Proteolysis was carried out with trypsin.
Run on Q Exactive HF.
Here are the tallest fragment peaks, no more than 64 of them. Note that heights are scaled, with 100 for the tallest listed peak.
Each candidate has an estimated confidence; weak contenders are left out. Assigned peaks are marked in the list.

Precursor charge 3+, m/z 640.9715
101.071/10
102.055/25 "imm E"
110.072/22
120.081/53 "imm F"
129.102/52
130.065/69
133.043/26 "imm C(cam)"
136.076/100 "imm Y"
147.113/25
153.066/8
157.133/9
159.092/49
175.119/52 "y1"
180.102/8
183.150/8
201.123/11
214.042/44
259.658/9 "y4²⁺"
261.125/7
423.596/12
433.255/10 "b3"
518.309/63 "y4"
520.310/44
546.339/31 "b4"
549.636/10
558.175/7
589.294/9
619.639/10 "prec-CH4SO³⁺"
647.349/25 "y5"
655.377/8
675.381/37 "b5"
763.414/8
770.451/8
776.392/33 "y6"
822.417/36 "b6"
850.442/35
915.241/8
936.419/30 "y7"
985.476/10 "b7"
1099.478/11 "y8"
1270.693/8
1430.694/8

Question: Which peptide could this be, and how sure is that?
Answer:
1) RYILEM[Oxidation]YC[Carbamidomethyl]EEPFVR	very high

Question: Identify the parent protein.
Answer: Pseudouridylate synthase 1 homolog (Pus1, Q9WU56), residues 257 to 270.